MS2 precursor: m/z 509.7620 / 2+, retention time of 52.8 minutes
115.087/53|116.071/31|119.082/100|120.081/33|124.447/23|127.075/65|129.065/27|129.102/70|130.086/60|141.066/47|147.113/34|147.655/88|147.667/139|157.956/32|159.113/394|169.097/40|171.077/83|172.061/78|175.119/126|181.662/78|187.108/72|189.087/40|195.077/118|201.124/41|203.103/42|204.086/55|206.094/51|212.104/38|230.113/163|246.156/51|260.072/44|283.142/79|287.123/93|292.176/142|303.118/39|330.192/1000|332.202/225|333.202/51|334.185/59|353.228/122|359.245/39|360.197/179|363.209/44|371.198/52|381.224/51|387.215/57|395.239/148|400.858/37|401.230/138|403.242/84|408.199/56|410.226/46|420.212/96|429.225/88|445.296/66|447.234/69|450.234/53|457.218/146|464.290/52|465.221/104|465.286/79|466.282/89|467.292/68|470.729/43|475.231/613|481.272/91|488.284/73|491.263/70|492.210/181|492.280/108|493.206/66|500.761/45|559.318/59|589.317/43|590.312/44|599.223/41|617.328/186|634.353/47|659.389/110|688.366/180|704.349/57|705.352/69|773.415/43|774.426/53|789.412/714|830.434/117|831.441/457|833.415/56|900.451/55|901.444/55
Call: TQTAEEIAR
Reliability: 99%
Explained intensity: 18%
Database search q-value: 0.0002
Protein match: Polyketide synthase Pks13 (pks13, I6X8D2)
Protein positions: 1321-1329
Taxon: Mycobacterium tuberculosis
Stretches of unproven order: T1-Q2
Annotation:
- y1, 175.12
- y2, 246.16
- y3, 359.25
- y4, 488.28
- y5, 617.33
- y6, 688.37
- y7, 789.41
- b2, 230.11
- y8-NH3, 900.45
- y8-H2O^2, 450.23
- b2-H2O, 212.10
- parent-H2O^2, 500.76

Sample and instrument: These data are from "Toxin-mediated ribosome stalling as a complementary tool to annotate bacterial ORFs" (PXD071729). Sample: Mycobacterium tuberculosis H37Rv. Proteins were cut into peptides with trypsin. The instrument used was Orbitrap Eclipse.